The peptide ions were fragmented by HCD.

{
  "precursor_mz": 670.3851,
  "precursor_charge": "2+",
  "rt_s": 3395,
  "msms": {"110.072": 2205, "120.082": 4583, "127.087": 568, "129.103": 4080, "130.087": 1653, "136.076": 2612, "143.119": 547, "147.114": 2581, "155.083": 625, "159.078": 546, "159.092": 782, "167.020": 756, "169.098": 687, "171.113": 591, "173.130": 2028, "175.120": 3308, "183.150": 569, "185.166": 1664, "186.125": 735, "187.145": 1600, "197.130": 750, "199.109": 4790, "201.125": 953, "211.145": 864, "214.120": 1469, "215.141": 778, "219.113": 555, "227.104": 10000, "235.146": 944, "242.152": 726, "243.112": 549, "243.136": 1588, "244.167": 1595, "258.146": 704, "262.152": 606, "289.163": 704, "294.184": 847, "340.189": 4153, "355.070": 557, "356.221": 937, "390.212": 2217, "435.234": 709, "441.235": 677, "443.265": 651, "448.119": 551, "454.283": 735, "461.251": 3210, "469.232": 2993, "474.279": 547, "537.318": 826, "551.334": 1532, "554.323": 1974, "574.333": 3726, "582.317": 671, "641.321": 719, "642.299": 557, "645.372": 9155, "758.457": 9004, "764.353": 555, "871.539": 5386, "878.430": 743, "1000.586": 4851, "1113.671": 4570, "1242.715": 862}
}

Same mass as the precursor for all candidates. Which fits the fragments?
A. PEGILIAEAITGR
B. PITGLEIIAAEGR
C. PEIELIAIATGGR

Answer: C
b and y ions matched to peaks: 4 for A, 3 for B and 15 for C.

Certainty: 99%
Fragment annotation: 159.078 TG internal; 175.120 y1; 199.109 a2; 215.141 EI-CO internal; 227.104 b2; 243.136 EI internal; 289.163 y3; 340.189 b3; 356.221 IEL internal; 390.212 y4; 441.235 a4; 461.251 y5; 469.232 b4; 554.323 a5; 574.333 y6; 582.317 b5; 645.372 y7; 758.457 y8; 871.539 y9; 1000.586 y10; 1113.671 y11; 1242.715 y12